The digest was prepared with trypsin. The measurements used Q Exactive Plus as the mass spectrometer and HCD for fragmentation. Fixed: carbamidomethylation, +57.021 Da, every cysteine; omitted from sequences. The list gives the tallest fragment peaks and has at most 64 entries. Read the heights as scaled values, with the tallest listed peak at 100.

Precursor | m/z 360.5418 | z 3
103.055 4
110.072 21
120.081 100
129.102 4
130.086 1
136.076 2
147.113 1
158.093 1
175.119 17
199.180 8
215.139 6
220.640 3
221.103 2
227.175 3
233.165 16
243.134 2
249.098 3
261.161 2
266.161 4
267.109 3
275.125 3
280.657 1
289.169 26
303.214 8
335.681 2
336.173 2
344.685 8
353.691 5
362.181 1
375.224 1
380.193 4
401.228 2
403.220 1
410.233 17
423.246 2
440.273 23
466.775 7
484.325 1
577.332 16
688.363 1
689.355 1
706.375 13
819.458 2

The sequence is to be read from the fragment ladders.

Precursor (3+) at m/z 360.5418: neutral mass 1078.604 Da.

Take water plus a proton (19.018) as the start and read the y series from the C-terminus:
y1 175.119: +156.101 = R
y2 303.214: +128.095 = K
y3 440.273: +137.059 = H
y4 577.332: +137.059 = H
y5 706.375: +129.043 = E
y6 819.458: +113.083 = L/I
The whole peptide (MH+) lies 260.15 above the last y ion, matching a gap consistent with F + L/I

The steps fix [gap 260.15]LEHHKR, where a mass stands for residues that they leave open. L = Leu or Ile.

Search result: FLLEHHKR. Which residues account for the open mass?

260.15 Da is FL, whose residues add up to 260.152.
The whole peptide comes to 1078.604 Da, against 1078.604 measured.

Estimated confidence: 99%
Annotation:
mz,ion
110.072,H immonium
120.081,F immonium
158.093,y1-NH3
175.119,y1
199.180,internal-LL-CO
215.139,internal-LE-CO
220.640,y3^2+
227.175,internal-LL
233.165,a2
243.134,internal-LE
249.098,internal-EH-H2O
261.161,b2
266.161,internal-HK
267.109,internal-EH
275.125,internal-HH
280.657,y4-NH3^2+
289.169,y4^2+
303.214,y2
344.685,y5-H2O^2+
353.691,y5^2+
362.181,internal-LEH-H2O
380.193,internal-LEH
401.228,y6-H2O^2+
403.220,internal-HHK
410.233,y6^2+
423.246,y3-NH3
440.273,y3
466.775,y7^2+
577.332,y4
688.363,y5-H2O
689.355,y5-NH3
706.375,y5
819.458,y6